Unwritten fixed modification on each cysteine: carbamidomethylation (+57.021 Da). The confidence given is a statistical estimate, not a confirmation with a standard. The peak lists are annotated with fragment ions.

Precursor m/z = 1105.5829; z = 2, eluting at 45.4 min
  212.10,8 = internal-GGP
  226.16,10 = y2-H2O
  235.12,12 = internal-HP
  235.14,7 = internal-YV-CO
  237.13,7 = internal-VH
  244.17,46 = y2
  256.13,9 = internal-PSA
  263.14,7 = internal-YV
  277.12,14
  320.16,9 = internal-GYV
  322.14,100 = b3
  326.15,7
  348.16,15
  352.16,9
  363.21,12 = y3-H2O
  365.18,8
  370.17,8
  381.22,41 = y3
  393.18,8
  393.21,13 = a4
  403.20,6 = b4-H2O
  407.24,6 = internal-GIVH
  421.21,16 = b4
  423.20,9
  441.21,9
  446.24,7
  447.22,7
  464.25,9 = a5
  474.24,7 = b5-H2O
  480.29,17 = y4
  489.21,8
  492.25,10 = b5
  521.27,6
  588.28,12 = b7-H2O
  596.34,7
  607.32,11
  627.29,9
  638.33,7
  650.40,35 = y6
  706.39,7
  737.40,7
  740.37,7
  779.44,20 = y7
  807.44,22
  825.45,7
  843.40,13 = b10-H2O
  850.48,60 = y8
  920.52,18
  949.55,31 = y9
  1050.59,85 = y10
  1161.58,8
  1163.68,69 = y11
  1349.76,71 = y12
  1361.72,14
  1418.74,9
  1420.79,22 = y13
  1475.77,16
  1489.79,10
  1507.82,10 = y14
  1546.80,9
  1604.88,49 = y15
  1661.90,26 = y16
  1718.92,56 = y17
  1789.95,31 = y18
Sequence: TGYVAGGPSAWLTVAEGIVHPK
ID confidence: near certain
Molecular formula: C102H156N26O29
Backbone bonds with an ion: 17 of 21
Source protein: Thioredoxin domain-containing protein (Fjoh_1422, A5FK10)
Species: Flavobacterium johnsoniae
Precursor neutral mass: 2209.151 Da
Order not shown by the fragments: T1-Y3, G17-I18, P21-K22

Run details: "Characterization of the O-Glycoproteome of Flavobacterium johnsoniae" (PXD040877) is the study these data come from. The specimen is from Flavobacterium johnsoniae UW101. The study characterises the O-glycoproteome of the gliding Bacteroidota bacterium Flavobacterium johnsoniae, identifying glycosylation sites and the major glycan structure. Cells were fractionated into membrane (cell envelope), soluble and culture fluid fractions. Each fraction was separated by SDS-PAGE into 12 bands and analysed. Recorded for this sample: strain: UW101; extract: SDS-PAGE gel bands, trypsin digest. The digesting enzyme was trypsin. Note that the instrument was Orbitrap Fusion Lumos.